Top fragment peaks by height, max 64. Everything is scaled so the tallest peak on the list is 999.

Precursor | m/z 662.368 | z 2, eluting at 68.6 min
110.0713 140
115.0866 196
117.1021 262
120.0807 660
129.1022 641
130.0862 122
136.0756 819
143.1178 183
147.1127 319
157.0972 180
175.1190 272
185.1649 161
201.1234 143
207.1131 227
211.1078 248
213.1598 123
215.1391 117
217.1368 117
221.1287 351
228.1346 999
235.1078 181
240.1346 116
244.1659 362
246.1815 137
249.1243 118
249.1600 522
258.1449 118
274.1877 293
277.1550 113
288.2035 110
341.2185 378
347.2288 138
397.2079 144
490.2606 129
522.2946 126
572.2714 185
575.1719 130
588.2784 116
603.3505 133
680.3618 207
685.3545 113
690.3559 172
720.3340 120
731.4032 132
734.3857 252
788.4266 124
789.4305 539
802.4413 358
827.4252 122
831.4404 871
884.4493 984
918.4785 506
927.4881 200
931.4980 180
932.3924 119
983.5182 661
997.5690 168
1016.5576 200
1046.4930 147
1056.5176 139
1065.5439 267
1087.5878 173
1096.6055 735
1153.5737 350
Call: VQLVGFGTFEVK, 0.99
Modifications: none; Elemental formula: C63H98N14O17; Monoisotopic mass: 1322.7234 Da; Matched intensity: 39%; Cleavages seen: 8 of 11; Precursor neutral mass: 1322.721 Da; Order taken from the database: V1-Q2, G7-T8, F9-E10
Peak identities: 120.0807 [Imm-F] | 129.1022 [y1-H2O] | 130.0862 [y1-NH3] | 147.1127 [y1] | 211.1078 [b2-NH3] | 228.1346 [b2] | 246.1815 [y2] | 341.2185 [b3] | 522.2946 [y4] | 680.3618 [y6] | 802.4413 [b8] | 827.4252 [y7] | 884.4493 [y8] | 931.4980 [b9-H2O] | 983.5182 [y9] | 1096.6055 [y10]

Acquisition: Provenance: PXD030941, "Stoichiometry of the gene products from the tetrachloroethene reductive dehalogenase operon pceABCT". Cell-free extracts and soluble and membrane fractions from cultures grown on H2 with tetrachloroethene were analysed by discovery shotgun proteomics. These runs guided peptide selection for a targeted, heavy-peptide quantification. Protein digestion was performed with trypsin. The mass spectrometer was Orbitrap Exploris 480.